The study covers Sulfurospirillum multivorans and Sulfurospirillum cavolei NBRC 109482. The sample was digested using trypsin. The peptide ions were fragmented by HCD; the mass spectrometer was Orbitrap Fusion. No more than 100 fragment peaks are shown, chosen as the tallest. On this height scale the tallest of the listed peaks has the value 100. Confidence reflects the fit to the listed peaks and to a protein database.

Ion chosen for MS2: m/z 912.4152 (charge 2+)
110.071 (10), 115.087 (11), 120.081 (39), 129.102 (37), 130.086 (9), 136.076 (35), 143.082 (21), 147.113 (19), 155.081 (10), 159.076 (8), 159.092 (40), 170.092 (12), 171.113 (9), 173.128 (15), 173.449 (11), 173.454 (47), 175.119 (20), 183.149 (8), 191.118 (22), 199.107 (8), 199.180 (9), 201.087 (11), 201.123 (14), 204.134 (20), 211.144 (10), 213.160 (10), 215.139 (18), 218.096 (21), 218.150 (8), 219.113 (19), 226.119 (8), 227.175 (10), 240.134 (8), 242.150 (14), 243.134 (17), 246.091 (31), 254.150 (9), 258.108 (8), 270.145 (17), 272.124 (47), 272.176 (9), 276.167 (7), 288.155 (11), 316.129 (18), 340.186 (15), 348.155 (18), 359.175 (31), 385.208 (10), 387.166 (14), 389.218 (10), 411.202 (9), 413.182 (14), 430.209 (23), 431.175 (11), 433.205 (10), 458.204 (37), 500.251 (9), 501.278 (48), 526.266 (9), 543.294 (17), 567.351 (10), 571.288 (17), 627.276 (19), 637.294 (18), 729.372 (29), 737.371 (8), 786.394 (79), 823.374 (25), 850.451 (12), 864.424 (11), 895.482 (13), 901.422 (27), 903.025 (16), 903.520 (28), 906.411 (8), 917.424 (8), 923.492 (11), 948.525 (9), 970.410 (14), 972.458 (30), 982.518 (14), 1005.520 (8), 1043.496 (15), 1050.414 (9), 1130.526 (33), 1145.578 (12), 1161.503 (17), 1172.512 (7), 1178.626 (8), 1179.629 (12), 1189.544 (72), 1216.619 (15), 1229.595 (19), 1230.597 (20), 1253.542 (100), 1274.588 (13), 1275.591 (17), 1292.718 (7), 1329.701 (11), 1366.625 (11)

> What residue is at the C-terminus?
Lysine, i.e. K.

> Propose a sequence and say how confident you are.
AAEWLPWM[Oxidation]WGFNDGK
Confidence: high

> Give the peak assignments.
m/z 1253.542: y10
m/z 1189.544: y10-CH4SO
m/z 272.124: b3
m/z 159.092: immonium W
m/z 120.081: immonium F
m/z 458.204: b4
m/z 129.102: y1-H2O
m/z 823.374: y7
m/z 430.209: a4
m/z 143.082: b2
m/z 204.134: y2
m/z 627.276: y10²⁺
m/z 147.113: y1
m/z 637.294: y6
m/z 571.288: b5
m/z 543.294: a5
m/z 970.410: y8
m/z 387.166: int AEW
m/z 115.087: a2
m/z 1366.625: y11
m/z 431.175: int PWM[Oxidation]
m/z 433.205: y4
m/z 526.266: int EWLP
m/z 130.086: y1-NH3
m/z 500.251: int AEWL
m/z 906.411: y8-CH4SO

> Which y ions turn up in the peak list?
y1, y2, y4, y6, y7, y8, y10 and y11.

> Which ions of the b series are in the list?
b2, b3, b4 and b5.

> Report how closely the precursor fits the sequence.
We calculate m/z 912.4141, so the error is +1.2 ppm.

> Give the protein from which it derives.
Outer membrane protein assembly factor BamA (SMUL_0310, A0AA86E1C2, Sulfurospirillum multivorans), residues 194 to 208.